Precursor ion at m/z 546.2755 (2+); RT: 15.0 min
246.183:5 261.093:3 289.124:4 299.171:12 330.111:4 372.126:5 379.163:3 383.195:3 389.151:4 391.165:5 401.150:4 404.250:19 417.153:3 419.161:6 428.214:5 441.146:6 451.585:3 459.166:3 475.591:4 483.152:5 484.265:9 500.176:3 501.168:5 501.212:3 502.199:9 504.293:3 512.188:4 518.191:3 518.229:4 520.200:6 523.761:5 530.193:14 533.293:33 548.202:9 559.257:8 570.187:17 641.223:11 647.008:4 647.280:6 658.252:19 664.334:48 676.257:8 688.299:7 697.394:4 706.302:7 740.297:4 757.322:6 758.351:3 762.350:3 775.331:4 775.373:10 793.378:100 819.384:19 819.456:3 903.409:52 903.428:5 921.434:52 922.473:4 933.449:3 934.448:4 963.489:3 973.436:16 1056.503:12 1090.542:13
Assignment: [Carbamidomethyl]-LQEMESAVK
Probability: 90%
Modifications: carbamidomethylation on the N-terminus
Formula: C45H78N12O17S
Calculated monoisotopic mass: 1090.5329 Da
Mass error: +3.3 ppm
Matched intensity: 49%
Order not fixed by the main ion series: V8-K9
Peak annotations:
- y2, 246.183
- int. EM, 261.093
- b2, 299.171
- int. QEM, 389.151
- y4, 404.250
- int. MESA, 419.161
- b3, 428.214
- int. QEME, 518.191
- y5, 533.293
- b4, 559.257
- y6, 664.334
- b5, 688.299
- b6-H2O, 757.322
- b6, 775.331
- y7-H2O, 775.373
- y7, 793.378
- y8-H2O, 903.428
- y8, 921.434

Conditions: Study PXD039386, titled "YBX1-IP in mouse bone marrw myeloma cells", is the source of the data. In terms of species, the sample is from Mus musculus. Sample conditions: material: bone marrow myeloma cells; treatment: immunoprecipitation with anti-YBX1 antibody; extract: YBX1 immunoprecipitate, in-gel trypsin digest. Proteins were proteolysed with trypsin. Peptides were fragmented with CID and the spectra were recorded on Q Exactive HF.